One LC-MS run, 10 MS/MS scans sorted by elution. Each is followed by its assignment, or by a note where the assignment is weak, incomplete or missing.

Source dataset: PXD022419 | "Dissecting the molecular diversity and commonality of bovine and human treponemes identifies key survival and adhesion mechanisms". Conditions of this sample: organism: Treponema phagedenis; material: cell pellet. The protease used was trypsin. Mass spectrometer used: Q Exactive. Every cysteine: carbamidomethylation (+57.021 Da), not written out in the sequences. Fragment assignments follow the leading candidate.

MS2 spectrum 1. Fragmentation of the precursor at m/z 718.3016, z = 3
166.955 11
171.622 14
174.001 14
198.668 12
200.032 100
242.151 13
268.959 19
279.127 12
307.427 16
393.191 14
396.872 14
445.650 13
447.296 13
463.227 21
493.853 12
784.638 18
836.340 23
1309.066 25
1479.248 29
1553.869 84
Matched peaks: 393.19 (y8++); 463.23 (y5); 836.34 (y18++)
Candidates: {"SEQHGSSSGSSSSYGQHGSGSR": "weak"}
Observed mass: 2151.883 Da

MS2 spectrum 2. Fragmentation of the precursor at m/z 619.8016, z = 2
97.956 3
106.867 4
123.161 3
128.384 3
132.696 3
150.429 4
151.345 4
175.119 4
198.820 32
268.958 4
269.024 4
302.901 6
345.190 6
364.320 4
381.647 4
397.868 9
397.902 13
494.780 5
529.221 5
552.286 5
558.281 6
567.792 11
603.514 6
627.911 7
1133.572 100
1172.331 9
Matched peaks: nothing assigned
Candidates: not identified
Observed mass: 1237.589 Da

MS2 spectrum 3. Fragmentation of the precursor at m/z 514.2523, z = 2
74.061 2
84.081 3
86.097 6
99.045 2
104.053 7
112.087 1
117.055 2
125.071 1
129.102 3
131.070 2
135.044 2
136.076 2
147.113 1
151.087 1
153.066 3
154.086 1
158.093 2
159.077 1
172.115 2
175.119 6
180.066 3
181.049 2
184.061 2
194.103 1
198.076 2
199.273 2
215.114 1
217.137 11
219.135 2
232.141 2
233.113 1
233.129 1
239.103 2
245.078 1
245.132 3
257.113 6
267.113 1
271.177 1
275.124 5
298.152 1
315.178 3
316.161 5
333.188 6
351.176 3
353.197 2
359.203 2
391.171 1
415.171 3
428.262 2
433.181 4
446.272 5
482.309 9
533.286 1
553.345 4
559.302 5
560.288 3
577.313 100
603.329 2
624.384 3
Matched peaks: nothing assigned
Candidates: none found
Observed mass: 1026.490 Da

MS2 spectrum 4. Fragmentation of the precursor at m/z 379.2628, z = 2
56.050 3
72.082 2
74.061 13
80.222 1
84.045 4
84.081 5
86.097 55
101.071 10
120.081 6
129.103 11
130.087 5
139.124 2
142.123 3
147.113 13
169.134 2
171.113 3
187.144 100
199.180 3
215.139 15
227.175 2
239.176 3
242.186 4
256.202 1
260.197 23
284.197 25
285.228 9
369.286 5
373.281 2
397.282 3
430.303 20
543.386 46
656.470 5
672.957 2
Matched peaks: 74.06 (a1); 84.08 (immonium K-NH3); 86.10 (immonium L/I); 129.10 (y1-H2O); 130.09 (y1-NH3); 147.11 (y1); 171.11 (internal LG); 187.14 (a2); 199.18 (internal LL-CO); 215.14 (b2); 227.18 (internal LL); 242.19 (y2-H2O); 260.20 (y2); 284.20 (internal LLG); 373.28 (y3); 397.28 (internal LLGI); 430.30 (y4); 543.39 (y5); 656.47 (y6)
Candidates: {"TLLGILK": "very strong"}
Modified residues: none; Bond coverage: 6 of 6; Observed mass: 756.511 Da

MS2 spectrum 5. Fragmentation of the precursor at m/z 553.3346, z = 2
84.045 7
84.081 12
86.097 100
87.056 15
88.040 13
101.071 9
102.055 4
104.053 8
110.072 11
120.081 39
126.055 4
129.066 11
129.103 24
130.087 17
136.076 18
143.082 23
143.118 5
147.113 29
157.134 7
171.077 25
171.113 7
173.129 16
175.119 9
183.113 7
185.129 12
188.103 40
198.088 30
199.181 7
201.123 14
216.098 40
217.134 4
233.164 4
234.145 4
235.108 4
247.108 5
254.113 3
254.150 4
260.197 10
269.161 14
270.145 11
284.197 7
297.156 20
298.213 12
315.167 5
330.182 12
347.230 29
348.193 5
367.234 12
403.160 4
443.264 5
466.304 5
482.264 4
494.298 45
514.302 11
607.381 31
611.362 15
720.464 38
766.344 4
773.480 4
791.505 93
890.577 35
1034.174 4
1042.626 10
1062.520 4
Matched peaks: nothing assigned
Candidates: unknown
Observed mass: 1104.655 Da

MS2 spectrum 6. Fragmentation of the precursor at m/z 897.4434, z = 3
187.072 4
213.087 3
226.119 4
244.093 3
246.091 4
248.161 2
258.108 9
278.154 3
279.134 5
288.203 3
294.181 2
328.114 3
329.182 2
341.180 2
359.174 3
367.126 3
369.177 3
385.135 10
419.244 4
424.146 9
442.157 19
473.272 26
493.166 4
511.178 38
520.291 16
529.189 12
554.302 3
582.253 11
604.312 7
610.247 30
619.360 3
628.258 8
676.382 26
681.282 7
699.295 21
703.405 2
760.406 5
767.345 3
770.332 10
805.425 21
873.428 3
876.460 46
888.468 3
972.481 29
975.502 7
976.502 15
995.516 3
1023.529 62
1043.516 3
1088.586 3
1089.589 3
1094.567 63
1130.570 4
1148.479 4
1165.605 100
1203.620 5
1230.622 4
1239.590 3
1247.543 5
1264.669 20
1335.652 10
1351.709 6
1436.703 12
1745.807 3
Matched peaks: nothing assigned
Candidates: unassigned
Observed mass: 2689.308 Da
Seems to contain ions of: NMITGAAQMDGGVLVVSAPDGVMPQTK/3 at m/z 896.44, with 246.09 (b2); 248.16 (y2); 359.17 (b3); 473.27 (y4); 604.31 (y5); 760.41 (y7); 972.48 (y9); 1043.52 (y10)

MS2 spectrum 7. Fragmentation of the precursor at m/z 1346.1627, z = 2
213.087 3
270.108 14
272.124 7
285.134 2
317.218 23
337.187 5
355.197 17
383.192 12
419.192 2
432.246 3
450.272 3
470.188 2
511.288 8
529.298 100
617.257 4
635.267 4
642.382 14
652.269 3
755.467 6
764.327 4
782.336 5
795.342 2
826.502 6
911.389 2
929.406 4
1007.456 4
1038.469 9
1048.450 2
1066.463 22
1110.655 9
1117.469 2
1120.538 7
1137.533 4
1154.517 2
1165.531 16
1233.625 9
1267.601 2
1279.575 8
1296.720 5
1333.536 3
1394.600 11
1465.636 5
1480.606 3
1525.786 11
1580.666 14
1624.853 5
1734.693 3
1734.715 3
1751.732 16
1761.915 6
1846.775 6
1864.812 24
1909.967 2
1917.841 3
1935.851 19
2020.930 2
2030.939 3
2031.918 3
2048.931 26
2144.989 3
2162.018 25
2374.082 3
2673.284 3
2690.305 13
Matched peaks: nothing assigned
Candidates: no reliable match
Observed mass: 2690.311 Da
Seems to contain ions of: DGVFSEFFHVNDADGNLALIPDGIK/2 at m/z 1345.66, with 272.12 (b3); 317.22 (y3); 419.19 (b4); 432.25 (y4); 529.30 (y5); 635.27 (b6); 642.38 (y6); 755.47 (y7); 782.34 (b7); 826.50 (y8); 929.41 (b8); 1066.46 (b9); 1110.66 (y11); 1165.53 (b10); 1279.58 (b11); 1296.72 (y13); 1394.60 (b12); 1465.64 (b13); 1525.79 (y15); 1580.67 (b14); 1624.85 (y16); 1751.73 (b16); 1761.92 (y17); 1864.81 (b17); 1935.85 (b18); 2048.93 (b19); 2162.02 (b20)

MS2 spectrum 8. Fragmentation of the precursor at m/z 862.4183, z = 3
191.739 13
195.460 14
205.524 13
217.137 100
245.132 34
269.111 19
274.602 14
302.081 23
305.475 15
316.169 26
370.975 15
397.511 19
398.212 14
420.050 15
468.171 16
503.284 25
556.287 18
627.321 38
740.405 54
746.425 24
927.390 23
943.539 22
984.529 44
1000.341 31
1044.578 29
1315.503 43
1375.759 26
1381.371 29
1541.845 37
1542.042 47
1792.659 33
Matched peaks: nothing assigned
Candidates: unknown
Observed mass: 2584.233 Da
Seems to contain ions of: TALTVGVGTIMDSEEVMILATGHNK/3 at m/z 863.11, with 398.21 (y3); 556.29 (y5); 627.32 (y6); 740.41 (y7); 984.53 (y9); 1044.58 (b11)

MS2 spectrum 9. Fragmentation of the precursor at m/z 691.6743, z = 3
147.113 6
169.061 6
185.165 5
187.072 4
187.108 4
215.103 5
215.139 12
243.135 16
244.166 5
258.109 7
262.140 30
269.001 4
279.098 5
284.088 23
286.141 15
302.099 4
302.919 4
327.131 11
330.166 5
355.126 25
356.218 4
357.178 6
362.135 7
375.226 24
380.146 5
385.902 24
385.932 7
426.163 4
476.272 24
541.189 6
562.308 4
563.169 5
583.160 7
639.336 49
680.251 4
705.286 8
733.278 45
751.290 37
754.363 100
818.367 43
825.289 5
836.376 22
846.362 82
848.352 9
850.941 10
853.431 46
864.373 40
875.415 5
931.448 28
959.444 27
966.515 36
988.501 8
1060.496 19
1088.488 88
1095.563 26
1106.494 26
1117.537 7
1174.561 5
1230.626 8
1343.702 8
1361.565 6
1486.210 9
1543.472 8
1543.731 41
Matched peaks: nothing assigned
Candidates: none found
Observed mass: 2072.001 Da

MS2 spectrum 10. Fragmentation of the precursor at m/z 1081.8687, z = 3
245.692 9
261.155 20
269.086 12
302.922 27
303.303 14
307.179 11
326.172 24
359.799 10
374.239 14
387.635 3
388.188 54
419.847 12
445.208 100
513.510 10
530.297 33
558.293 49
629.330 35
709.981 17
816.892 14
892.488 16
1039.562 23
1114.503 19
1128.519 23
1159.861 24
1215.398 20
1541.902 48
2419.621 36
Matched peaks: nothing assigned
Candidates: no confident match
Observed mass: 3242.584 Da